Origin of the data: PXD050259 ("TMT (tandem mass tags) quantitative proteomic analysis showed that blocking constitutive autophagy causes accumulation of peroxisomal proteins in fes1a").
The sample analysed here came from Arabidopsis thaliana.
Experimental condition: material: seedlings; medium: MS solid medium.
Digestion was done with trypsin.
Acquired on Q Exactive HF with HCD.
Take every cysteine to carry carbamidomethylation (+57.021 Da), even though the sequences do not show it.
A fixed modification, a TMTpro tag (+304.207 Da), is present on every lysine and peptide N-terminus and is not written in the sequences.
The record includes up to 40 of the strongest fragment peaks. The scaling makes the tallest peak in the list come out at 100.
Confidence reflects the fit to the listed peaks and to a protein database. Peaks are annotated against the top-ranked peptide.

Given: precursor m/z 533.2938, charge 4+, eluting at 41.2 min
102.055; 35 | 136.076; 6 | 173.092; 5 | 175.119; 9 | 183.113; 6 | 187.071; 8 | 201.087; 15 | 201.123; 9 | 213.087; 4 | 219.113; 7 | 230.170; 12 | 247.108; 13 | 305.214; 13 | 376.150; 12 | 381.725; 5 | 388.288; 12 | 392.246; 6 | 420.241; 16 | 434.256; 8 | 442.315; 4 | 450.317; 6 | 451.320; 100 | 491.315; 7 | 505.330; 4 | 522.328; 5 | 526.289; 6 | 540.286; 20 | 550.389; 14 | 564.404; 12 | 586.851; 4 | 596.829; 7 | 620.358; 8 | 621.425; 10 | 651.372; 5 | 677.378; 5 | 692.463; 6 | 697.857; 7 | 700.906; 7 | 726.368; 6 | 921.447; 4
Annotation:
451.320 → y1 +K
550.389 → y2 +V
381.725 → b4++
540.286 → b7++ +TSE
596.829 → b8++ +L
697.857 → b10++ +SD
726.368 → b11++ +G
102.055 → immonium E
305.214 → whole tag
Ranking: {"RVSDTSELSDGEVK": 0.99}
Modifications: only the fixed ones | Chemical formula: C77[13C]14H154N20[15N]4O33 | Calculated mass: 2129.1461 Da | Mass error: -0.0 ppm | Order not fixed by the main ion series: R1-D4, T5-E7, S9-D10